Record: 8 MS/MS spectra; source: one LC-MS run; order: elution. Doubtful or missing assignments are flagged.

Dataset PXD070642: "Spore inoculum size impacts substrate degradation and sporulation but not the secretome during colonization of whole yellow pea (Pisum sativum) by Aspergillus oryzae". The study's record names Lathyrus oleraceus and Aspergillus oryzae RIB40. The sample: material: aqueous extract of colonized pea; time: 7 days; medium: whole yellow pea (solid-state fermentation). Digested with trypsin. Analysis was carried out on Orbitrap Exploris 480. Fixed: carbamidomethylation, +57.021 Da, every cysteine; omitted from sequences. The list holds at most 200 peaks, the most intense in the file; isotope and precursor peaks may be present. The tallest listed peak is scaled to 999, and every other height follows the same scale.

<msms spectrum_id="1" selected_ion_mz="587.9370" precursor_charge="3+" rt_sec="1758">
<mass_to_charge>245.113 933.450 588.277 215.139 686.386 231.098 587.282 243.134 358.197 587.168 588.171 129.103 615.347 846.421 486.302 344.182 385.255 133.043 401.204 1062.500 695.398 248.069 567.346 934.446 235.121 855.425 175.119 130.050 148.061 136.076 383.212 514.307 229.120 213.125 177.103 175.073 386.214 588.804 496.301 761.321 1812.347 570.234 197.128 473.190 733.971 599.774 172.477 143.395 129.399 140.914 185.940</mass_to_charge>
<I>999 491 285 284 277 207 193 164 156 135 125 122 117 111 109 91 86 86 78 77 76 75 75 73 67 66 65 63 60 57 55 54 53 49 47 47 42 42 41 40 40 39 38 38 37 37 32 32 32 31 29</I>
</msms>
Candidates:
1. HPYM(ox)FSQCQAIHAR (0.90)
Peaks accounted for: {"133.043": "imm. C(cam)", "136.076": "imm. Y", "175.119": "y1", "235.121": "b2", "383.212": "y3", "496.301": "y4", "567.346": "y5", "695.398": "y6", "761.321": "b6-H2O", "855.425": "y7"}

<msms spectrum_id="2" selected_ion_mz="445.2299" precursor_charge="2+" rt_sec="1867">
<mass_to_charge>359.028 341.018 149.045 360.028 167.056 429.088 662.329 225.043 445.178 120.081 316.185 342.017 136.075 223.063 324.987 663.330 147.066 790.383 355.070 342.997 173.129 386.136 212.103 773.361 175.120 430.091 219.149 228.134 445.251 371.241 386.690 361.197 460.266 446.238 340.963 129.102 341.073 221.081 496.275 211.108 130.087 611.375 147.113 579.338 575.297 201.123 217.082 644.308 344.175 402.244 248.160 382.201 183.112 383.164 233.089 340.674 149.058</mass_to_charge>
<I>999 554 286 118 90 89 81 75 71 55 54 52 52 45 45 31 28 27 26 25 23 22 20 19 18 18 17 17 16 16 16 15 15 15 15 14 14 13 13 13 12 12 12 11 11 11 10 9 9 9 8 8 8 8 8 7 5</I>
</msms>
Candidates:
1. VQSDVWR (0.90)
Peaks accounted for: {"175.120": "y1", "211.108": "b2-NH3", "228.134": "b2", "344.175": "y2-NH3", "361.197": "y2", "386.690": "y6-H2O 2+", "460.266": "y3", "575.297": "y4", "644.308": "y5-H2O", "662.329": "y5", "663.330": "y5 iso1", "773.361": "y6-NH3", "790.383": "y6"}

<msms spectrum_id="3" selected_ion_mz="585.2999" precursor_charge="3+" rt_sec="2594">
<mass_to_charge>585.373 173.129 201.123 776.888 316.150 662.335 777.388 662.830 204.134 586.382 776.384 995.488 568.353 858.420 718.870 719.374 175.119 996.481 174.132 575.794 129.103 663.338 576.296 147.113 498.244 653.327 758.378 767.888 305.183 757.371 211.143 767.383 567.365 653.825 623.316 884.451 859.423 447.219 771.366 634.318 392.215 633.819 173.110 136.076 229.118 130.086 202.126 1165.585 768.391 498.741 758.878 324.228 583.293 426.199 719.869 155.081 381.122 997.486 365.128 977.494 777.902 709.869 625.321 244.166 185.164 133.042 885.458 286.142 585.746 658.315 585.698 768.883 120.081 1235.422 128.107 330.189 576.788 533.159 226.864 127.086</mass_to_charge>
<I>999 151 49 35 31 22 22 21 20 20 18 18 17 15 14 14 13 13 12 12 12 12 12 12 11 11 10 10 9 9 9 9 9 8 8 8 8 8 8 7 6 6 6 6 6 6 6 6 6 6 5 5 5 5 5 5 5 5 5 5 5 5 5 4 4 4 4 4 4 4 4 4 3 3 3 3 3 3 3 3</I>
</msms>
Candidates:
1. SLDLGTGIHTTTYSTGK at M+2 (0.99)
Peaks accounted for: {"129.103": "y1-H2O", "130.086": "y1-NH3", "136.076": "imm. Y", "147.113": "y1", "173.129": "a2", "174.132": "a2 iso1", "201.123": "b2", "202.126": "b2 iso1", "204.134": "y2", "229.118": "int LD", "286.142": "int DLG", "305.183": "y3", "316.150": "b3", "392.215": "y4", "498.244": "y9 2+", "498.741": "y9 2+ iso1", "583.293": "y11 2+", "633.819": "y12 2+", "634.318": "y12 2+ iso1", "653.327": "y13-H2O 2+", "653.825": "y13-H2O 2+ iso1", "662.335": "y13 2+", "709.869": "y14-H2O 2+", "718.870": "y14 2+", "719.374": "y14 2+ iso1", "719.869": "y14 2+ iso2", "757.371": "y7", "758.378": "y7 iso1", "767.383": "y15-H2O 2+", "767.888": "y15-H2O 2+ iso1", "768.391": "y15-H2O 2+ iso2", "776.384": "y15 2+", "776.888": "y15 2+ iso1", "777.388": "y15 2+ iso2", "858.420": "y8", "859.423": "y8 iso1", "977.494": "b10-H2O", "995.488": "y9", "1165.585": "y11"}

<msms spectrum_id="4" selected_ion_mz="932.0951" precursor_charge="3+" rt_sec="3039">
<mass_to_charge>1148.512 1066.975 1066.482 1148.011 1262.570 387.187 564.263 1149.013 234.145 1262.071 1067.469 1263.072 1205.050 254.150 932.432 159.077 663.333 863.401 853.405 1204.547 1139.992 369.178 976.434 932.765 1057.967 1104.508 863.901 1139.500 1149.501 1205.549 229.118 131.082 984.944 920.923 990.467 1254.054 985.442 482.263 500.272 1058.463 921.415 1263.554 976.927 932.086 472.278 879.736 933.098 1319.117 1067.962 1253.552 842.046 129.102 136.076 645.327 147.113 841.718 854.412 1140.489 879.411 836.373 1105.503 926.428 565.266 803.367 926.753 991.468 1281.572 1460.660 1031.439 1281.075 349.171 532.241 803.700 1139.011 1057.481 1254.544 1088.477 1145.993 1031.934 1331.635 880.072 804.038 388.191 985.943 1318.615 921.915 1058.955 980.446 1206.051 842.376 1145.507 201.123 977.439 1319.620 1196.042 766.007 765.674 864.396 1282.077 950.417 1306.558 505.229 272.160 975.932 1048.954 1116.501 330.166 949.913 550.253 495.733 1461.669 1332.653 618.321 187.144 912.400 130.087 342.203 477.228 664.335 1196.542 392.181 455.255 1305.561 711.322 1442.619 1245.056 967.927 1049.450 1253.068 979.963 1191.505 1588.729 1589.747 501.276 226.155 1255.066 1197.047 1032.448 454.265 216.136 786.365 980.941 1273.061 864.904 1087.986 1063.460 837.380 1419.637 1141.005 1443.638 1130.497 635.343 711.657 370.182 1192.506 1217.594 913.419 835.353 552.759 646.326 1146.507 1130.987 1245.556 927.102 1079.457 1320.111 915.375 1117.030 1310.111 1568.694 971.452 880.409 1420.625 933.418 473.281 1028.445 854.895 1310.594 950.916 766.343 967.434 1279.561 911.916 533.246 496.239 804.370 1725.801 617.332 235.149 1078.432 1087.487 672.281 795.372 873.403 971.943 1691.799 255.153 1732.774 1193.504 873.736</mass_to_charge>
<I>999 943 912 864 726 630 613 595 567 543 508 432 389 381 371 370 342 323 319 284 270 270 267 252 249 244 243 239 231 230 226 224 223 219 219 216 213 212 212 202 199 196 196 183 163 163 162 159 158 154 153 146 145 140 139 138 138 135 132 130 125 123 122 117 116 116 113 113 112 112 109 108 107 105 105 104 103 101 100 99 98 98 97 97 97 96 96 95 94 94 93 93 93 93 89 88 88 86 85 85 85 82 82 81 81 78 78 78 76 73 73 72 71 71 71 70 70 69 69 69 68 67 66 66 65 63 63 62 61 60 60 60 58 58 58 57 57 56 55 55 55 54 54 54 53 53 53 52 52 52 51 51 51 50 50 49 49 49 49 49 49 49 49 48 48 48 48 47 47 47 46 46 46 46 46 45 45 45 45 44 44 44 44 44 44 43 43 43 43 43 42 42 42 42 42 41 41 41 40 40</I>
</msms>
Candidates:
1. GTIDLYYQDHQENINHW(kyn)VSQDSK (0.85)
Peaks accounted for: {"129.102": "y1-H2O", "130.087": "y1-NH3", "131.082": "a2", "136.076": "imm. Y", "147.113": "y1", "159.077": "b2", "201.123": "int ID-CO", "216.136": "y2-H2O", "229.118": "int ID", "234.145": "y2", "235.149": "y2 iso1", "254.150": "b3-H2O", "255.153": "b3-H2O iso1", "272.160": "b3", "330.166": "int TID", "342.203": "int IDL", "349.171": "y3", "369.178": "b4-H2O", "370.182": "b4-H2O iso1", "387.187": "b4", "388.191": "b4 iso1", "392.181": "int DLY", "472.278": "a5", "473.281": "a5 iso1", "477.228": "y4", "482.263": "b5-H2O", "495.733": "y8 2+", "496.239": "y8 2+ iso1", "500.272": "b5", "501.276": "b5 iso1", "552.759": "y9 2+", "564.263": "y5", "565.266": "y5 iso1", "635.343": "a6", "645.327": "b6-H2O", "646.326": "b6-H2O iso1", "663.333": "b6", "664.335": "b6 iso1", "786.365": "y13-NH3 2+", "836.373": "y7-NH3", "837.380": "y7-NH3 iso1", "853.405": "y7", "854.412": "y7 iso1", "854.895": "y14-NH3 2+", "863.401": "y14 2+", "863.901": "y14 2+ iso1", "864.396": "y14 2+ iso2", "864.904": "y14 2+ iso3", "879.411": "y21 3+", "911.916": "y15-H2O 2+", "912.400": "y15-NH3 2+", "920.923": "y15 2+", "926.428": "p-NH3 3+", "971.452": "b16 2+", "975.932": "y16-H2O 2+", "976.434": "y16-NH3 2+", "976.927": "y16-NH3 2+ iso1", "984.944": "y16 2+", "985.442": "y16 2+ iso1", "985.943": "y16 2+ iso2", "990.467": "y8", "991.468": "y8 iso1", "1057.481": "b17-H2O 2+", "1057.967": "b17-NH3 2+", "1058.463": "b17-NH3 2+ iso1", "1058.955": "b17-NH3 2+ iso2", "1066.482": "b17 2+", "1066.975": "b17 2+ iso1", "1067.469": "b17 2+ iso2", "1067.962": "b17 2+ iso3", "1087.487": "y9-NH3", "1104.508": "y9", "1105.503": "y9 iso1", "1139.011": "y18-H2O 2+", "1139.500": "y18-NH3 2+", "1139.992": "y18-NH3 2+ iso1", "1140.489": "y18-NH3 2+ iso2", "1148.011": "y18 2+", "1148.512": "y18 2+ iso1", "1149.013": "y18 2+ iso2", "1196.042": "y19-NH3 2+", "1196.542": "y19-NH3 2+ iso1", "1197.047": "y19-NH3 2+ iso2", "1204.547": "y19 2+", "1205.050": "y19 2+ iso1", "1205.549": "y19 2+ iso2", "1206.051": "y19 2+ iso3", "1217.594": "y10", "1253.068": "y20-H2O 2+", "1253.552": "y20-NH3 2+", "1254.054": "y20-NH3 2+ iso1", "1262.071": "y20 2+", "1262.570": "y20 2+ iso1", "1263.072": "y20 2+ iso2", "1281.075": "b21 2+", "1281.572": "b21 2+ iso1", "1282.077": "b21 2+ iso2", "1318.615": "y21 2+", "1319.117": "y21 2+ iso1", "1319.620": "y21 2+ iso2", "1320.111": "y21 2+ iso3", "1331.635": "y11", "1460.660": "y12", "1461.669": "y12 iso1", "1588.729": "y13", "1725.801": "y14"}

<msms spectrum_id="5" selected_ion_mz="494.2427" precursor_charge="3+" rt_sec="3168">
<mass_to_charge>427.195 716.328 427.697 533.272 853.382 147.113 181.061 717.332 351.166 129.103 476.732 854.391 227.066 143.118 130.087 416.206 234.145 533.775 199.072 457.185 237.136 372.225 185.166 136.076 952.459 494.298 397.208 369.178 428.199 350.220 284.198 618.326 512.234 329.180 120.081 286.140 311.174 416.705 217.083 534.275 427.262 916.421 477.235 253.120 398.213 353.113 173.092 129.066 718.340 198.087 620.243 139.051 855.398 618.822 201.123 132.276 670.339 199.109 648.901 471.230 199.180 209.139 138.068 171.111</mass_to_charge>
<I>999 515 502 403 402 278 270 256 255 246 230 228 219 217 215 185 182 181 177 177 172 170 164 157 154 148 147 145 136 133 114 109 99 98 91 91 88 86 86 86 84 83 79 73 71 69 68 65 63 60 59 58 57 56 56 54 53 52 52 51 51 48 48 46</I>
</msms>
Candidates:
1. EDGLLVHGFDYSK at M+1 (0.99)
Peaks accounted for: {"120.081": "imm. F", "129.103": "y1-H2O", "130.087": "y1-NH3", "136.076": "imm. Y", "143.118": "int GL-CO", "147.113": "y1", "171.111": "int GL", "199.109": "y3 2+", "209.139": "int VH-CO", "217.083": "a2", "227.066": "b2-H2O", "234.145": "y2", "237.136": "int VH", "284.198": "int GLL", "286.140": "int DGL", "350.220": "int LVH", "397.208": "y3", "398.213": "y3 iso1", "427.195": "y7 2+", "427.697": "y7 2+ iso1", "428.199": "y7 2+ iso2", "457.185": "int HGFD", "476.732": "y8 2+", "477.235": "y8 2+ iso1", "512.234": "y4", "533.272": "y9 2+", "533.775": "y9 2+ iso1", "534.275": "y9 2+ iso2", "618.326": "y11 2+", "618.822": "y11 2+ iso1", "716.328": "y6", "717.332": "y6 iso1", "718.340": "y6 iso2", "853.382": "y7", "854.391": "y7 iso1", "855.398": "y7 iso2", "952.459": "y8"}

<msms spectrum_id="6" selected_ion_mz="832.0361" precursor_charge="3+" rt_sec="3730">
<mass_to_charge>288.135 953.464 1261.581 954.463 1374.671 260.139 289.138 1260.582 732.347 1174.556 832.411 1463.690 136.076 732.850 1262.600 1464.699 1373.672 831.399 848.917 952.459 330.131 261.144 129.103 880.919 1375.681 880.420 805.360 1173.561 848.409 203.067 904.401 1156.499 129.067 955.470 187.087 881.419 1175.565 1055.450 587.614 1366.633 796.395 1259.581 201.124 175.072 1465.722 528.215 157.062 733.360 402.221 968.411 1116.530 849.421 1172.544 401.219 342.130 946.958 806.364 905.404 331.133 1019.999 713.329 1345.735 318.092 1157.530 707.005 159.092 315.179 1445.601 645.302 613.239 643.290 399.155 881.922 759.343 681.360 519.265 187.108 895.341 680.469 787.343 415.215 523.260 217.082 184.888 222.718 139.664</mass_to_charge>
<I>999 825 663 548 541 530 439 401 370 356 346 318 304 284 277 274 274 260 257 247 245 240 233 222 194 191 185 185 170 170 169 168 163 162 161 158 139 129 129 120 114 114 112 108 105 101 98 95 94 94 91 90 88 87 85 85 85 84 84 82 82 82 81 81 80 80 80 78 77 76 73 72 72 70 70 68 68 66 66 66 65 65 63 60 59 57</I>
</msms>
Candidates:
1. SDDGPEDWKPPLTSYYCTYAK at M+1 (0.99)
Peaks accounted for: {"129.103": "y1-H2O", "136.076": "imm. Y", "159.092": "imm. W", "175.072": "a2", "201.124": "y2-NH3", "203.067": "b2", "318.092": "b3", "342.130": "int PED", "732.347": "y12 2+", "732.850": "y12 2+ iso1", "787.343": "y6-H2O", "796.395": "y13 2+", "805.360": "y6", "806.364": "y6 iso1", "880.420": "y14-H2O 2+", "880.919": "y14-H2O 2+ iso1", "881.419": "y14-H2O 2+ iso2", "881.922": "y14-H2O 2+ iso3", "946.958": "y15 2+", "968.411": "y7", "1055.450": "y8", "1156.499": "y9", "1366.633": "y11", "1463.690": "y12", "1464.699": "y12 iso1"}

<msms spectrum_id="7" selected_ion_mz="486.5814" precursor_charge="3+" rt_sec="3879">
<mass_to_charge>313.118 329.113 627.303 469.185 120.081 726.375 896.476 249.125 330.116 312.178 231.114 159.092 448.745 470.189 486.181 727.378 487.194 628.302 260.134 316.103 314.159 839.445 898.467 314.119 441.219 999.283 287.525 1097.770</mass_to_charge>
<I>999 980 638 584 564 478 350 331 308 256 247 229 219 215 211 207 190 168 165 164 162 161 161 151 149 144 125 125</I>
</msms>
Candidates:
1. EFNGLGLVWEHR at M+1 (0.90)
2. EFN(deam)GLGLVWEHR (0.10)
Peaks accounted for under the best match: {"120.081": "imm. F", "159.092": "imm. W", "249.125": "a2", "312.178": "y2", "314.159": "y4 2+", "441.219": "y3", "448.745": "y7 2+", "627.303": "y4", "628.302": "y4 iso1", "726.375": "y5", "727.378": "y5 iso1", "839.445": "y6", "896.476": "y7"}

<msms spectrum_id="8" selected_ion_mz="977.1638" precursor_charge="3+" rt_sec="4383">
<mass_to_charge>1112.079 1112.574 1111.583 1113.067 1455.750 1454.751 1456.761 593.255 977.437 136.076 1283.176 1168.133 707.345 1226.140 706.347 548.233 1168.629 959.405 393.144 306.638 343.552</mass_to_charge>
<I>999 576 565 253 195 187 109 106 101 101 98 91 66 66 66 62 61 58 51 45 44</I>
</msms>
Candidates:
1. LSYDNIPTVVFSHPEVGTVGLTEPEAR at M+2 (0.60)
Peaks accounted for: {"136.076": "imm. Y", "393.144": "int YDN", "593.255": "b5", "706.347": "b6", "707.345": "b6 iso1", "1111.583": "y21 2+", "1112.079": "y21 2+ iso1", "1112.574": "y21 2+ iso2", "1113.067": "y21 2+ iso3", "1168.133": "y22 2+", "1168.629": "y22 2+ iso1", "1454.751": "y14", "1455.750": "b13-H2O", "1456.761": "b13-H2O iso1"}